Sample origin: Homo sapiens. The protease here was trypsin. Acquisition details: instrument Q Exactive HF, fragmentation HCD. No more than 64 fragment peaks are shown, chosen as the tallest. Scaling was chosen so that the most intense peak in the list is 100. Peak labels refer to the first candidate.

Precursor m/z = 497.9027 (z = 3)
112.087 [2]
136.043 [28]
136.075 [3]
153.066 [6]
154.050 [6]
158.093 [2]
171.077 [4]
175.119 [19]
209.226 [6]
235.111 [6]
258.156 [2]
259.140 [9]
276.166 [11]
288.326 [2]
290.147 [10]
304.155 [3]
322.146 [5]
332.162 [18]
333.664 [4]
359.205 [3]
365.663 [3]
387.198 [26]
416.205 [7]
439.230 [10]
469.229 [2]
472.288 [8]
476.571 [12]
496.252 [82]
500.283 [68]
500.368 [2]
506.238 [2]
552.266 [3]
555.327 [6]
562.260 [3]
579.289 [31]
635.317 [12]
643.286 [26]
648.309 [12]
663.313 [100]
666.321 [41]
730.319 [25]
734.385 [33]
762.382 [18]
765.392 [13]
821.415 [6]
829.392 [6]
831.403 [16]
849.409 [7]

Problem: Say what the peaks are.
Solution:
mz,ion
175.119,y1 +R
276.166,y2 +T
439.230,y3 +Y
496.252,y4 +G
643.286,y5 +M(+15.99)
322.146,y5^2
730.319,y6 +S
365.663,y6^2
829.392,y7 +V
258.156,b2 +RT
387.198,b3 +E
500.283,b4 +L
663.313,b5 +M(+31.99)
332.162,b5^2
762.382,b6 +V
849.409,b7 +S
158.093,y1-17
259.140,y2-17
579.289,y5-64
290.147,y5-64^2
666.321,y6-64
333.664,y6-64^2
765.392,y7-64
831.403,b7-18
416.205,b7-18^2
359.205,a3
472.288,a4
635.317,a5
734.385,a6
821.415,a7
476.571,precursor-64^3
112.087,imm(R-17)
136.075,imm(Y)

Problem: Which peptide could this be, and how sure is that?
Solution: RTELM(+31.99)VSM(+15.99)GYTR
Estimated confidence: 90%
Other candidates: n/a

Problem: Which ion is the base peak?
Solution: The peak at m/z 663.313 belongs to b5, i.e. the first 5 residues (RTELM), charge 1+.

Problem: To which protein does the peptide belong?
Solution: Serine/threonine-protein kinase MARK2 (MARK2, Q7KZI7), residues 328 to 339.